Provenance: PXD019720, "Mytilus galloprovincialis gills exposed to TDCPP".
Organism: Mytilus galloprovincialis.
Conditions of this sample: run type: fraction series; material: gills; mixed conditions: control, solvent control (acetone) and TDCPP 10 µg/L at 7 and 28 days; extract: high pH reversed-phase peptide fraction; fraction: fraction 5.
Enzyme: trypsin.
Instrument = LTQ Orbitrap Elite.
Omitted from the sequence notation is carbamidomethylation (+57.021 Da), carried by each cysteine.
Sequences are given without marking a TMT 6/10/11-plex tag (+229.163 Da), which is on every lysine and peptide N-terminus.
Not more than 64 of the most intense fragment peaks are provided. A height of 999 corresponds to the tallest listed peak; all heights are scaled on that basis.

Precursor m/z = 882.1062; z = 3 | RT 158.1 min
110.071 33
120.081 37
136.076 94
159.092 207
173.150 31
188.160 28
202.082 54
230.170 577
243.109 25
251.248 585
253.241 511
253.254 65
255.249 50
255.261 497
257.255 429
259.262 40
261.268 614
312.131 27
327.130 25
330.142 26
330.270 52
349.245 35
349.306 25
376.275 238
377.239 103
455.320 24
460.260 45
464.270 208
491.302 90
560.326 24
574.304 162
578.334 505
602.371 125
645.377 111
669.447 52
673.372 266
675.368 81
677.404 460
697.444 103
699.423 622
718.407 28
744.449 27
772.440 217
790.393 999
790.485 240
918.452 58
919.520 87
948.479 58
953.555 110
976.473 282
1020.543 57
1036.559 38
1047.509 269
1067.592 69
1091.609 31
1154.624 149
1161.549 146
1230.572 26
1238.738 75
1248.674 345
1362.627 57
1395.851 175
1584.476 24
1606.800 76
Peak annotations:
376.275  y1
491.302  y2
578.334  y3
677.404  y4
790.485  y5
953.555  y6
1067.592  y7
1154.624  y8
377.239  b1
464.270  b2
675.368  b4
790.393  b5
976.473  b6
1047.509  b7
1161.549  b8
1362.627  b10
560.326  y3-H2O
1230.572  b9-H2O
349.245  a1
948.479  a6
202.082  NS internal
243.109  NQ internal
312.131  SNQ-H2O internal
327.130  PND internal
330.142  SNQ internal
120.081  imm. F
136.076  imm. Y
159.092  imm. W
230.170  cleaved tag
Best match: FSPNDWANSNQSNYLVSDK
Confidence: 99%
Mods: only the fixed ones
Calculated monoisotopic mass: 2643.2971 Da
Precursor error: -0.1 ppm
Cleavages seen: 16 of 18
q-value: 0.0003
Protein's organism: Mytilus galloprovincialis
Neutral mass: 2643.297 Da